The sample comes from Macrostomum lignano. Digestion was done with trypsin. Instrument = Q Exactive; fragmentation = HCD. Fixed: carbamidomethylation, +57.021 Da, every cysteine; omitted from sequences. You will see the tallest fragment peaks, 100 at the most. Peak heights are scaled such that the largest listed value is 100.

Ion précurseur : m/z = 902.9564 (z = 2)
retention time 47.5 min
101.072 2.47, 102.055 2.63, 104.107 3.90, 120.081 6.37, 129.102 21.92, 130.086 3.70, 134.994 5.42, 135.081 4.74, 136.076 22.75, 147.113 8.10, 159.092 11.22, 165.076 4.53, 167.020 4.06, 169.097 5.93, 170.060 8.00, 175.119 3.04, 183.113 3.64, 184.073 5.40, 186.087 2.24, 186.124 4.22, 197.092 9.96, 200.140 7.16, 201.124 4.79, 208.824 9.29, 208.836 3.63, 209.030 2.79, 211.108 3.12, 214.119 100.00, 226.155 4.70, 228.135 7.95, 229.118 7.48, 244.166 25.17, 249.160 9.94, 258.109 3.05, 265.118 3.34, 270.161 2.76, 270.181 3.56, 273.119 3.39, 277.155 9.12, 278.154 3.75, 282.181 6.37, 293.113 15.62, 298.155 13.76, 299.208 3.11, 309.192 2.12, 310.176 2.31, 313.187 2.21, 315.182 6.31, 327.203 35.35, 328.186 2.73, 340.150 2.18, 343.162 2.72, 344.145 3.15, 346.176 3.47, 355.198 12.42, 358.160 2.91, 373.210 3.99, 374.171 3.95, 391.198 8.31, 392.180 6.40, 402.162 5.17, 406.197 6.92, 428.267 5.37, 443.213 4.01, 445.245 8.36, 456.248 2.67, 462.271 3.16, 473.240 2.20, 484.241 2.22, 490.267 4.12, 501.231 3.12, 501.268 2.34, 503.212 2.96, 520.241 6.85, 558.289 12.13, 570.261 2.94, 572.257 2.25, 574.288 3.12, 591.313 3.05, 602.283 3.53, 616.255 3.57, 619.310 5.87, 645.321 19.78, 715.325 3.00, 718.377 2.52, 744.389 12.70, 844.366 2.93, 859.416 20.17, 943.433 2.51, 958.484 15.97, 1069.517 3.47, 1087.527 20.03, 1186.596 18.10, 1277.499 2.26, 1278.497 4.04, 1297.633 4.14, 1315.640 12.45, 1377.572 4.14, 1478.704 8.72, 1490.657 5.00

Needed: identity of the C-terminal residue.
Lysine, written K.

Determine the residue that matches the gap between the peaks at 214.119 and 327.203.
The residue matching the gap of 113.084 is leucine or isoleucine (L/I), residue mass 113.084.

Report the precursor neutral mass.
First m/z − 1.00728, then × 2: 1803.898 Da.

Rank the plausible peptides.
VNLYEVEVDVSGQEPK
Confidence: 99%

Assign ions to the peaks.
214.119 → b2
327.203 → b3
244.166 → y2
136.076 → immonium Y
129.102 → y1-H2O
859.416 → y8
1087.527 → y10
645.321 → y6
1186.596 → y11
958.484 → y9
293.113 → internal YE
744.389 → y7
1315.640 → y12
355.198 → y3-H2O
558.289 → y5
197.092 → b2-NH3
249.160 → internal LY-CO
277.155 → internal LY
1478.704 → y13
391.198 → internal NLY
147.113 → y1
228.135 → internal NL
229.118 → internal EV
200.140 → internal NL-CO
406.197 → internal LYE
520.241 → internal NLYE
392.180 → internal YEV
619.310 → b5
402.162 → internal SGQE
201.124 → internal EV-CO
226.155 → y2-H2O
186.124 → a2
1297.633 → y12-H2O
490.267 → b4
443.213 → internal VEVD
373.210 → y3
374.171 → internal YEV-H2O
130.086 → y1-NH3
602.283 → b5-NH3
1069.517 → y10-H2O
273.119 → internal SGQ
265.118 → internal YE-CO
462.271 → a4
344.145 → internal EVD
211.108 → internal EV-H2O
299.208 → a3
258.109 → internal QE
591.313 → a5
358.160 → internal EVE
328.186 → internal VEV
102.055 → immonium E
718.377 → b6
101.072 → immonium Q
501.268 → y4
310.176 → b3-NH3
186.087 → internal GQ
484.241 → y4-NH3
473.240 → b4-NH3
340.150 → internal EVE-H2O
309.192 → b3-H2O

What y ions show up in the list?
y1, y2, y3, y4, y5, y6, y7, y8, y9, y10, y11, y12 and y13.

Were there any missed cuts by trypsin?
No, none.

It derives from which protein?
VWFD domain-containing protein (A0A1I8H5S9), residues 2345 to 2360 (shared; other genes: 3).